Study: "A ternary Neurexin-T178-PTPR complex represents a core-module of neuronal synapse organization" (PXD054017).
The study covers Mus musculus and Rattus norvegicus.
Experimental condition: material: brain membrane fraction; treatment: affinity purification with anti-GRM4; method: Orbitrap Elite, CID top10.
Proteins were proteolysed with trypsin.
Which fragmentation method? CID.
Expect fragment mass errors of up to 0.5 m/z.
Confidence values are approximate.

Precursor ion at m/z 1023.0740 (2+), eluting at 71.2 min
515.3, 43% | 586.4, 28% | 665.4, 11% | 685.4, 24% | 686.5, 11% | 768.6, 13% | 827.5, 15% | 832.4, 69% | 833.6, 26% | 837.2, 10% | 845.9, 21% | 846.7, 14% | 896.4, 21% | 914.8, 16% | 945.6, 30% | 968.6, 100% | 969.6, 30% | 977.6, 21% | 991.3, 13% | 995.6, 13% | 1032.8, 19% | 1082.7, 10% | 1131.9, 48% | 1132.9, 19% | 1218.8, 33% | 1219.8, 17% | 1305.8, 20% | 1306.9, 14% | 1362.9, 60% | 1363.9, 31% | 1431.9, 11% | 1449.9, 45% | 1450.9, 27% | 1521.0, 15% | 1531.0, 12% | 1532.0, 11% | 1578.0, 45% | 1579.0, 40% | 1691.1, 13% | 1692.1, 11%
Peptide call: VVGVIGASGSSVSIM(ox)VANILR (confidence 0.99)
PTMs: oxidation on M15
Elemental formula: C88H157N25O28S
Monoisotopic mass: 2044.1351 Da
Precursor error: -0.8 ppm
Intensity explained: 79%
Cleavages seen: 14 of 20
Precursor neutral mass: 2044.133 Da
Order not shown by the fragments: V1-V4, N18-R21
What each peak is: y7+ = 832.4, y13+ = 1362.9, y10+ = 1131.9, y14+ = 1449.9, y16+ = 1578.0, y4+ = 515.3, y16+ iso1 = 1579.0, y11+ = 1218.8, y13+ iso1 = 1363.9, y8+ = 945.6, y5+ = 586.4, y14+ iso1 = 1450.9, y7+ iso1 = 833.6, y6+ = 685.4, y17++ = 845.9, y12+ = 1305.8, y9+ = 1032.8, y10+ iso1 = 1132.9, y11+ iso1 = 1219.8, b11+ = 914.8, y15+ = 1521.0, b10+ = 827.5, y12+ iso1 = 1306.9, b12-H2O+ = 995.6, y17+ = 1691.1, b17+ = 1531.0, y17+ iso1 = 1692.1, b8-H2O+ = 665.4, b17+ iso1 = 1532.0, y6+ iso1 = 686.5, y14-H2O+ or a16+ = 1431.9, b13-H2O+ = 1082.7, y17-H2O++ = 837.2